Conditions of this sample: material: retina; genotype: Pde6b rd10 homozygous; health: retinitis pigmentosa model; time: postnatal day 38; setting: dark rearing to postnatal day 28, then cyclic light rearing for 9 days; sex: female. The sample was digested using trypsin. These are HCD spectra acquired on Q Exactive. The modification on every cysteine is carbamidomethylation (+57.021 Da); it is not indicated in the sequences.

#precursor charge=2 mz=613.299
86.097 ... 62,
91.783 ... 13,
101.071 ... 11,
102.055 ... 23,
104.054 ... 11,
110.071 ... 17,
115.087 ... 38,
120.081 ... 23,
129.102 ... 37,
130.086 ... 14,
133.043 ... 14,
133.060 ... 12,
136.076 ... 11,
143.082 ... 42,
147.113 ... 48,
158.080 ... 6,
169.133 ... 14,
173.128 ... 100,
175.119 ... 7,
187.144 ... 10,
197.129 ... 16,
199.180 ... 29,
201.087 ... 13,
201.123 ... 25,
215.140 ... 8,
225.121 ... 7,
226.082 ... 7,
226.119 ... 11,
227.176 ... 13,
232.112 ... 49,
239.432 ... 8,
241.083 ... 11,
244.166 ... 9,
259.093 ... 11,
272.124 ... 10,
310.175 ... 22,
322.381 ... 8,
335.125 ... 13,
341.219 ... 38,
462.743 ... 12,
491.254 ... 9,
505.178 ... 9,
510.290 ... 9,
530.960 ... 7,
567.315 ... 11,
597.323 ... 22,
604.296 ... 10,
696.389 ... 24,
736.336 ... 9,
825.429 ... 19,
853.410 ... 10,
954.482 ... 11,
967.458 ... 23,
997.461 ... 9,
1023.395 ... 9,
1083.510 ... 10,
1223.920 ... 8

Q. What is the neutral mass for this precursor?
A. The value is 1224.583 Da, the product of (m/z − 1.00728) and 2.

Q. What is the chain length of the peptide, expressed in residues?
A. 11 amino acid residues.

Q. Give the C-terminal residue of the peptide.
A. Lysine, written K.

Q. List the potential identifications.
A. AAEEEVSSLYK
Confidence in the match: secure, 99%

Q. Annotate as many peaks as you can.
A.
147.113: y1
310.175: y2
510.290: y4
597.323: y5
696.389: y6
825.429: y7
954.482: y8
1083.510: y9
143.082: b2
272.124: b3
129.102: y1-H2O
130.086: y1-NH3
115.087: a2
604.296: prec-H2O++
86.097: imm L/I
102.055: imm E
136.076: imm Y

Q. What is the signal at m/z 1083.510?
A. You are looking at y9 at m/z 1083.510, which corresponds to the last 9 residues (EEEVSSLYK), charge 1+.

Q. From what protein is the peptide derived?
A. Phakinin (Bfsp2, Q6NVD9), residues 202 to 212.